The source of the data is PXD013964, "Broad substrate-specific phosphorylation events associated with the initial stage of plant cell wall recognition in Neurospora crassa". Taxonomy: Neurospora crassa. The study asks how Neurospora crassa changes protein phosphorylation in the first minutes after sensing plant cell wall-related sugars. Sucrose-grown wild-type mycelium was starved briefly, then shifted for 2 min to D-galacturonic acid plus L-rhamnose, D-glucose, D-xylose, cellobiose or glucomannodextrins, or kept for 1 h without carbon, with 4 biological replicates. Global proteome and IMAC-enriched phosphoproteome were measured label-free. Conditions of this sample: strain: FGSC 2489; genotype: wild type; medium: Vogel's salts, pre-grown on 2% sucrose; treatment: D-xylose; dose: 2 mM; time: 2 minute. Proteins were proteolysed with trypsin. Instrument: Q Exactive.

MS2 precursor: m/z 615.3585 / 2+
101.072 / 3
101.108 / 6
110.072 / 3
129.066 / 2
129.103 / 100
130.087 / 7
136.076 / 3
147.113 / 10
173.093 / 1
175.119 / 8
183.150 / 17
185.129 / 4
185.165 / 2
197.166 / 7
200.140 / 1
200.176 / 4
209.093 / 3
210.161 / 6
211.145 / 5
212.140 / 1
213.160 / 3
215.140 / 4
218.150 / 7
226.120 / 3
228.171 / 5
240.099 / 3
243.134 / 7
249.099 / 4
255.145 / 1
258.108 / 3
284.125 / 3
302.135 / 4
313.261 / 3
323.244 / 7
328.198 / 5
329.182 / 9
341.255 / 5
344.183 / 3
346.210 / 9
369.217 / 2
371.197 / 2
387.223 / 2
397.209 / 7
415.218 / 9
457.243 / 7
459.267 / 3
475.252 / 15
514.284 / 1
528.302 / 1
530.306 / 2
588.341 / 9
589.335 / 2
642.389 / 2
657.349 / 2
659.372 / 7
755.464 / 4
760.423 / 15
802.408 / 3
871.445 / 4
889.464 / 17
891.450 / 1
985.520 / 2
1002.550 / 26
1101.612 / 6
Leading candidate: KVIETAIEQAK
How sure: 0.99
Other contenders: nothing close
Modified residues: none
Formula: C54H96N14O18
Calculated monoisotopic mass: 1228.7027 Da
Mass error: -0.2 ppm
Explained intensity: 81%
Bond coverage: 10 of 10
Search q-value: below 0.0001
Taxon: Neurospora crassa
Order taken from the database: none
Matched peaks:
y1-H2O+ 129.103
y9+ 1002.550
y8+ 889.464
y7+ 760.423
y4+ 475.252
y1+ 147.113
int IETA 415.218
y3+ 346.210
y5+ 588.341
y3-NH3+ 329.182
y6+ 659.372
y1-NH3+ 130.087
y2+ 218.150
int IE 243.134
y4-H2O+ 457.243
b3-H2O+ 323.244
b2-H2O+ 210.161
y10+ 1101.612
a1+ 101.108
b2-NH3+ 211.145
b3+ 341.255
y3-H2O+ 328.198
b2+ 228.171
int IE-CO 215.140
y8-H2O+ 871.445
b7+ 755.464
int ETA 302.135
a2+ 200.176
int AI 185.129
a3+ 313.261
int EQ 258.108
int EQ-H2O 240.099
int VI 213.160
int IET 344.183
immonium Q 101.072
int ETA-H2O 284.125
b6+ 642.389
int VI-CO 185.165
y9-NH3+ 985.520
y2-H2O+ 200.140
int TA 173.093